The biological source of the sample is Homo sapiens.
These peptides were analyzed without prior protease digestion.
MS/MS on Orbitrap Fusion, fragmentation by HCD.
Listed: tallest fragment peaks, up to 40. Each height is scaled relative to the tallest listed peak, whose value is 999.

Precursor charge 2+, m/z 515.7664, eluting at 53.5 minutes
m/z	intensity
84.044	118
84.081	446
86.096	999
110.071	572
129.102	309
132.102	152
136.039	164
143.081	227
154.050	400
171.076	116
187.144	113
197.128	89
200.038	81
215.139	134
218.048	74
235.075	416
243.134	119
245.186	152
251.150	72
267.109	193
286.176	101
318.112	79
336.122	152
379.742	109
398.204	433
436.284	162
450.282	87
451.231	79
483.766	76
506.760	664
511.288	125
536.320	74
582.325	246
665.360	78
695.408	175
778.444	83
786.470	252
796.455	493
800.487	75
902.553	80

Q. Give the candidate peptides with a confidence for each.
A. SM[Oxidation]TLAIHEI (confidence 0.99)

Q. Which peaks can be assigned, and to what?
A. {"imm. E-H2O": 84.044, "imm. L/I": 86.096, "imm. H": 110.071, "y1": 132.102, "b2-CH4SO": 171.076, "int TL-CO": 187.144, "int TL-H2O": 197.128, "int TL": 215.139, "b2": 235.075, "y2-H2O": 243.134, "int IH": 251.150, "int HE": 267.109, "int TLA": 286.176, "b3-H2O": 318.112, "b3": 336.122, "y3": 398.204, "int AIHE": 451.231, "parent-CH4SO^2": 483.766, "parent-H2O^2": 506.760, "y4": 511.288, "y5": 582.325, "y6": 695.408, "y7-H2O": 778.444, "y7": 796.455}

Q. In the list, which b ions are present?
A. b2 and b3.

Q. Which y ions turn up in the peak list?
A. y1, y3, y4, y5, y6 and y7.

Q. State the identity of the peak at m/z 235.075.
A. The ion at m/z 235.075 is b2, corresponding to the first 2 residues (SM), charge 1+.